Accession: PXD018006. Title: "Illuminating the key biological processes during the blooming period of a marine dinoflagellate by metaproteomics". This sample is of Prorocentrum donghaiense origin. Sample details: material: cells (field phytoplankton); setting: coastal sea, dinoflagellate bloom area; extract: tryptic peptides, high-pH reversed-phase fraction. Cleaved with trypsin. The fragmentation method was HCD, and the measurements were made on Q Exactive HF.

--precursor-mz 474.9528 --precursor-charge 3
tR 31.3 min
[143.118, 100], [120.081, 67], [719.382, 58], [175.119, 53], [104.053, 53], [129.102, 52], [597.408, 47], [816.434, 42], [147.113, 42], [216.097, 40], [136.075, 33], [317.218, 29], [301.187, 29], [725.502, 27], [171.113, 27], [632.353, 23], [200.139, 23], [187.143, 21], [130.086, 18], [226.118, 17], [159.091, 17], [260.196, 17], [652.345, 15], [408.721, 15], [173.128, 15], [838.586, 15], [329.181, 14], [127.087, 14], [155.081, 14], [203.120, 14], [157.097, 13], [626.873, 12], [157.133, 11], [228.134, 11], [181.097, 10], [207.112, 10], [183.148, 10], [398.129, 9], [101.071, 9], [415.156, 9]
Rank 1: AVGGNDAIKPLVIR
Match confidence: 90%
Modifications: none
Chemical formula: C63H111N19O18
Error: +0.8 ppm
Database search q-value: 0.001
Observed mass: 1421.837 Da
Peaks accounted for:
| m/z | ion |
|---|---|
| 143.118 | a2 |
| 171.113 | b2 |
| 175.119 | y1 |
| 200.139 | a3 |
| 228.134 | b3 |
| 597.408 | y5 |
| 626.873 | y12^2+ |
| 725.502 | y6 |
| 838.586 | y7 |